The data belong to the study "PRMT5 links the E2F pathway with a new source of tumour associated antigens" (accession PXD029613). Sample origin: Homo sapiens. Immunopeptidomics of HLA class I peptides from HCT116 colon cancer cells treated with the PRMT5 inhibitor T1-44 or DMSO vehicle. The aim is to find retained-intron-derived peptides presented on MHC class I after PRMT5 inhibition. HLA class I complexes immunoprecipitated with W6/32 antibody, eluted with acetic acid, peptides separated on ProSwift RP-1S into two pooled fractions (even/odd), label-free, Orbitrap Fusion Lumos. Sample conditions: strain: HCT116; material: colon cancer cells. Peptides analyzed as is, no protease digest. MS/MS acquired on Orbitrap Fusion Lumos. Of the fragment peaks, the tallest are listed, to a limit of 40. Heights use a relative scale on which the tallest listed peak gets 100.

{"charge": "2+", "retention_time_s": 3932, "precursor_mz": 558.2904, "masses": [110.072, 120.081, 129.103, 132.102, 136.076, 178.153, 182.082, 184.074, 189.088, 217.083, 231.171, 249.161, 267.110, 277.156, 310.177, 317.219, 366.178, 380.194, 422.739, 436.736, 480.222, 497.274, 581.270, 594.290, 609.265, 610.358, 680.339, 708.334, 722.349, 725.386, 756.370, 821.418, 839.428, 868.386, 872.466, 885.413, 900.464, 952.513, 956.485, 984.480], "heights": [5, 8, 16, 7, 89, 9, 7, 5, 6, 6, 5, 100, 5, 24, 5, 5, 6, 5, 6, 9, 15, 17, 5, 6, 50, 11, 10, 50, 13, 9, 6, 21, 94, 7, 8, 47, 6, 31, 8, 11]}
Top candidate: YLNDLHEVL
Estimated confidence: 0.99
Runners-up: none in contention
Monoisotopic mass: 1114.5659 Da | Error: +0.3 ppm | Cleavages seen: 8 of 8 | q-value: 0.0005 | Protein: G1/S-specific cyclin-E1 (CCNE1, P24864) | Residues the ladder does not order: none
Fragment ions: 249.161 a2 | 839.428 y7 | 136.076 immonium Y | 885.413 b7 | 952.513 y8 | 277.156 b2 | 821.418 y7-H2O | 497.274 y4 | 480.222 internal NDLH | 610.358 y5 | 984.480 b8 | 725.386 y6 | 956.485 a8 | 132.102 y1 | 868.386 b7-NH3 | 366.178 internal DLH | 756.370 b6 | 110.072 immonium H | 380.194 internal LHE | 267.110 internal HE | 231.171 y2